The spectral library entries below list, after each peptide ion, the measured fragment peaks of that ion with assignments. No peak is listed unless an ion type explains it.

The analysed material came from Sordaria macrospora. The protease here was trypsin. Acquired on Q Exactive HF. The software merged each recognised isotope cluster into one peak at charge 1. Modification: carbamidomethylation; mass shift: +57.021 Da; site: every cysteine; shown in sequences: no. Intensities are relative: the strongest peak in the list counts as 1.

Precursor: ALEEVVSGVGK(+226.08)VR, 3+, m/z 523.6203
157.134 Th, 0.304 (a2); 158.093 Th, 0.023 (y1-NH3);
171.149 Th, 0.030 (internal-VV-CO); 175.119 Th, 0.140 (y1);
185.129 Th, 0.138 (b2); 187.108 Th, 0.024 (internal-VS);
199.145 Th, 0.020 (internal-VV); 201.124 Th, 0.029 (internal-EV-CO);
215.140 Th, 0.023 (internal-LE-CO); 229.119 Th, 0.039 (internal-EV);
231.098 Th, 0.025 (internal-EE-CO); 241.083 Th, 0.033 (internal-EE-H2O);
243.134 Th, 0.036 (internal-LE); 244.131 Th, 0.021 (internal-VSG);
259.093 Th, 0.129 (internal-EE); 274.188 Th, 0.184 (y2);
314.171 Th, 0.035 (b3); 314.686 Th, 0.026 (y3^2);
340.151 Th, 0.069 (internal-EEV-H2O); 358.162 Th, 0.095 (internal-EEV);
372.178 Th, 0.032 (internal-LEE); 412.202 Th, 0.043 (internal-GK(+226.08));
443.214 Th, 0.085 (b4); 464.755 Th, 0.020 (y7^2);
471.244 Th, 0.016 (internal-LEEV); 511.272 Th, 0.023 (internal-VGK(+226.08));
542.282 Th, 0.062 (b5); 628.363 Th, 0.086 (y3);
685.383 Th, 1.000 (y4); 710.371 Th, 0.012 (b7-H2O);
784.451 Th, 0.099 (y5); 841.473 Th, 0.170 (y6);
910.500 Th, 0.011 (y7-H2O); 928.505 Th, 0.324 (y7);
1027.577 Th, 0.113 (y8)
P(correct): 0.90

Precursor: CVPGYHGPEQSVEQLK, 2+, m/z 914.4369
260.197 Th, 0.031 (y2); 329.165 Th, 0.025 (a3);
357.160 Th, 0.195 (b3); 370.247 Th, 0.014 (y3-H2O);
371.230 Th, 0.022 (y3-NH3); 388.256 Th, 0.031 (y3);
414.176 Th, 0.013 (b4); 455.204 Th, 0.023 (internal-PGYH);
512.230 Th, 0.013 (internal-PGYHG); 517.299 Th, 0.043 (y4);
703.410 Th, 0.015 (y6); 831.464 Th, 0.015 (y7);
868.375 Th, 0.020 (b8); 1057.557 Th, 0.062 (y9);
1114.575 Th, 0.182 (y10); 1251.635 Th, 0.146 (y11);
1414.702 Th, 0.019 (y12); 1471.740 Th, 0.015 (y13);
1550.761 Th, 0.053 (y14-H2O); 1568.772 Th, 1.000 (y14);
1667.832 Th, 0.111 (y15)
P(correct): 0.99

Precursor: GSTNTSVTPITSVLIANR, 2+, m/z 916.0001
175.119 Th, 0.042 (y1); 185.129 Th, 0.015 (internal-IA);
198.088 Th, 0.028 (internal-TN-H2O); 201.123 Th, 0.013 (internal-VT);
216.098 Th, 0.101 (internal-TN); 228.099 Th, 0.033 (b3-H2O);
270.145 Th, 0.017 (internal-TSV-H2O); 288.156 Th, 0.013 (internal-TSV);
289.162 Th, 0.030 (y2); 299.136 Th, 0.019 (internal-TNT-H2O);
317.146 Th, 0.042 (internal-TNT); 342.141 Th, 0.024 (b4-H2O);
360.151 Th, 0.023 (b4); 360.199 Th, 0.128 (y3);
443.189 Th, 0.047 (b5-H2O); 444.176 Th, 0.025 (b5-NH3);
461.200 Th, 0.054 (b5); 473.284 Th, 0.061 (y4);
530.221 Th, 0.038 (b6-H2O); 531.211 Th, 0.033 (b6-NH3);
548.230 Th, 0.038 (b6); 586.369 Th, 0.064 (y5);
611.379 Th, 0.015 (internal-PITSVL); 629.289 Th, 0.048 (b7-H2O);
630.275 Th, 0.052 (b7-NH3); 647.298 Th, 0.016 (b7);
685.434 Th, 0.018 (y6); 730.337 Th, 0.029 (b8-H2O);
731.328 Th, 0.032 (b8-NH3); 748.346 Th, 0.026 (b8);
772.473 Th, 0.056 (y7); 873.519 Th, 0.093 (y8);
986.608 Th, 0.018 (y9); 1066.628 Th, 0.023 (y10-NH3);
1083.654 Th, 1.000 (y10); 1184.703 Th, 0.721 (y11);
1283.769 Th, 0.234 (y12); 1370.803 Th, 0.265 (y13);
1471.853 Th, 0.069 (y14)
P(correct): 0.99